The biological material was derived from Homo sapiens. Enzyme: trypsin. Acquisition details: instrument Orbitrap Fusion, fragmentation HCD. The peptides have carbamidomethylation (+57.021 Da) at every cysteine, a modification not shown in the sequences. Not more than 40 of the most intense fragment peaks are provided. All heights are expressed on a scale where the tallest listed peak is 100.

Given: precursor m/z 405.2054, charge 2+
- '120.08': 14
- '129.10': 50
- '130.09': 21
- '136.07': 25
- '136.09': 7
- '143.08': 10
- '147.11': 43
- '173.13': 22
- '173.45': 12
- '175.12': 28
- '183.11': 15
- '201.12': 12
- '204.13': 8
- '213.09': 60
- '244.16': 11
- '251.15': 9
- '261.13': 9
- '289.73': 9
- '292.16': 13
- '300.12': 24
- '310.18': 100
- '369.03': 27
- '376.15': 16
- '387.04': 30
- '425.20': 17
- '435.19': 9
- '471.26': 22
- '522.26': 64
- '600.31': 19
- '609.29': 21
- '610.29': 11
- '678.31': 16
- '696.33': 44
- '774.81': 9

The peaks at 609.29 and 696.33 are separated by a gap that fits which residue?
A difference of 87.04 is observed; it matches serine (S), residue mass 87.03.

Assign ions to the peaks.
[(129.10, "y1-H2O"), (130.09, "y1-NH3"), (136.07, "immonium Y"), (147.11, "y1"), (173.13, "a2"), (183.11, "b2-H2O"), (201.12, "b2"), (213.09, "int(PD)"), (292.16, "y2-H2O"), (300.12, "int(SPD)"), (310.18, "y2"), (376.15, "int(PDY)"), (425.20, "y3"), (522.26, "y4"), (609.29, "y5"), (678.31, "y6-H2O"), (696.33, "y6")]

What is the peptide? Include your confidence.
{"ISSPDYK": "firm"}

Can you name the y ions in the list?
y1, y2, y3, y4, y5 and y6.

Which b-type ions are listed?
b2.

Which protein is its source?
6-phosphofructo-2-kinase/fructose-2,6-bisphosphatase 3 (PFKFB3, Q16875), residues 170 to 176.

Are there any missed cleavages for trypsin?
No, none.